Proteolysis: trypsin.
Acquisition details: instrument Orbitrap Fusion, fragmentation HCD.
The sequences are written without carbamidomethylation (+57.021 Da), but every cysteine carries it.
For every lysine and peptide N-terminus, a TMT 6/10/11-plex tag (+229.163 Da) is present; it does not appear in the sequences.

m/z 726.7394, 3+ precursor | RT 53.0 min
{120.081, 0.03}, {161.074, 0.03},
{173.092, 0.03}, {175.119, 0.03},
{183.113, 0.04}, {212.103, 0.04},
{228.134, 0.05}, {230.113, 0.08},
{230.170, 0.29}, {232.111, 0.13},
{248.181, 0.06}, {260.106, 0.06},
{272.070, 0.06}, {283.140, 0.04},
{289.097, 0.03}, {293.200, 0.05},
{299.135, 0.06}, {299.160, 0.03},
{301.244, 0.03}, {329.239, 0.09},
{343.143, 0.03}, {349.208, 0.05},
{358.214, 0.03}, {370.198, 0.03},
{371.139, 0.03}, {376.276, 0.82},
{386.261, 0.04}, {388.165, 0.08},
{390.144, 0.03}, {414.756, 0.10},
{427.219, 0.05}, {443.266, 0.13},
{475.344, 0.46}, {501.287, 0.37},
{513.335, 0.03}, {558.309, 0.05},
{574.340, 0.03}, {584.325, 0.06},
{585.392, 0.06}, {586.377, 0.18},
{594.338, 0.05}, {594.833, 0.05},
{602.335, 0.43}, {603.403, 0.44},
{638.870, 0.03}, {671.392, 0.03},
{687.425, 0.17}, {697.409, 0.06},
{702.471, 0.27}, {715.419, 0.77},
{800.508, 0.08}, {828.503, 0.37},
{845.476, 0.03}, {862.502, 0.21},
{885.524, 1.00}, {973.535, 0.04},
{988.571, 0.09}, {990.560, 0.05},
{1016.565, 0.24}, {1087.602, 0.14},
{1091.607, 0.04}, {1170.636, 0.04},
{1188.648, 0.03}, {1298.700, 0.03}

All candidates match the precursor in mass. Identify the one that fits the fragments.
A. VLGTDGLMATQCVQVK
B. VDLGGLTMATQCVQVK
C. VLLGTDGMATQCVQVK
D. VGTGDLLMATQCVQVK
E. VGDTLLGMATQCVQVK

VGDTLLGMATQCVQVK (E). Matched b and y ions by option: 13 for A, 13 for B, 13 for C, 13 for D and 17 for E.

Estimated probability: 0.99
Identified fragments: b7 (885.524); y1 (376.276); b5 (715.419); y2 (475.344); y3 (603.403); b4 (602.335); b3 (501.287); b6 (828.503); cleaved tag (230.170); y4 (702.471); b8 (1016.565); y5 (862.502); y3-NH3 (586.377); a5 (687.425); b9 (1087.602); int. CV-CO (232.111); b1 (329.239); a8 (988.571); int. TQ (230.113); a6 (800.508); int. QCV (388.165); b4-H2O (584.325); b5-H2O (697.409); y3-H2O (585.392); int. CV (260.106); y6 (990.560); int. VQ (228.134); y7 (1091.607); b2 (386.261); y6-NH3 (973.535); int. TQ-H2O (212.103); b10-H2O (1170.636); int. TQC (390.144); int. QC (289.097); y5-NH3 (845.476); int. AT (173.092); b10 (1188.648); a4 (574.340); a1 (301.244); b11-H2O (1298.700)